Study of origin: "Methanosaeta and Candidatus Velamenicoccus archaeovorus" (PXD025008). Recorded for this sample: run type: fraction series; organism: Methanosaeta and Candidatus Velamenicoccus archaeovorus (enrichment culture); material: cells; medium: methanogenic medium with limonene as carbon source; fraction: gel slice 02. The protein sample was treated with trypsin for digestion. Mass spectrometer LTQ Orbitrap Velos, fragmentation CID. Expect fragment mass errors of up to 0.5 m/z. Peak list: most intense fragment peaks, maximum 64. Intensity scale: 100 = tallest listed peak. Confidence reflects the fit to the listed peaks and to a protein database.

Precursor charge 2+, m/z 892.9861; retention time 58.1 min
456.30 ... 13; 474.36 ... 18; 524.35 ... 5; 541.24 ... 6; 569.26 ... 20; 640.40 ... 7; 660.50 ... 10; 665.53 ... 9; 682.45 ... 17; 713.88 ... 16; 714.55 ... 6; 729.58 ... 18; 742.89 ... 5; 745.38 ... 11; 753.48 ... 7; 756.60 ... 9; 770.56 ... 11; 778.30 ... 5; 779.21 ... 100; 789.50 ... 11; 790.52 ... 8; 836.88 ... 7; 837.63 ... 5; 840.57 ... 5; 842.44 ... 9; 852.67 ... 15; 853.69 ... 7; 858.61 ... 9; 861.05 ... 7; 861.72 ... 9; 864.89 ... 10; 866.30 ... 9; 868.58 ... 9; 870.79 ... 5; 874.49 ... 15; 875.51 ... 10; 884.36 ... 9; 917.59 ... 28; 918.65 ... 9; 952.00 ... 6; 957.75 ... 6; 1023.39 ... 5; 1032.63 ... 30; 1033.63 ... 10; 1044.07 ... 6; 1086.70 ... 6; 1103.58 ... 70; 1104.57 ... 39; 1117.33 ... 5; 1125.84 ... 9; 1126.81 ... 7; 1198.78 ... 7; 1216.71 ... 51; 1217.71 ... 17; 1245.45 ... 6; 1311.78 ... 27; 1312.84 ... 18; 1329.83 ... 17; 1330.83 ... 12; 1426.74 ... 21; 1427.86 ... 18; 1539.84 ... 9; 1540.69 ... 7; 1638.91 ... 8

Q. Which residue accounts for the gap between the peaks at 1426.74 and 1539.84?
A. They sit 113.10 apart, and that matches leucine or isoleucine (L/I) (residue mass 113.08).

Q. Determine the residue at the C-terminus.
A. K (lysine).

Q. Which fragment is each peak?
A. 474.36 [y4], 660.50 [y6 +AD], 789.50 [y7 +E], 917.59 [y8 +K], 1032.63 [y9 +D], 1103.58 [y10 +A], 1216.71 [y11 +I], 1329.83 [y12 +L], 729.58 [y13^2+ +Q], 779.21 [y14^2+ +V], 456.30 [b4], 569.26 [b5 +L], 682.45 [b6 +I], 753.48 [b7 +A], 868.58 [b8 +D], 1311.78 [b12], 1426.74 [b13 +D], 713.88 [b13^2+], 1539.84 [b14 +L], 1638.91 [b15 +V], 1086.70 [y10-NH3], 1198.78 [y11-H2O], 840.57 [a8], 665.53 [b6-NH3 or y12^2+], 884.36 [p-H2O^2+], 918.65 [y8 13C], 1033.63 [y9 13C], 1104.57 [y10 13C], 1217.71 [y11 13C], 1312.84 [b12 13C], 1330.83 [y12 13C], 1427.86 [b13 13C], 1540.69 [b14 13C]

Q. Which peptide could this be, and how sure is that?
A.
- LDVQLIADKEADDLVK - 99%

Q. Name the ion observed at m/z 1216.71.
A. m/z 1216.71, ion y11, the last 11 residues (IADKEADDLVK), charge 1+.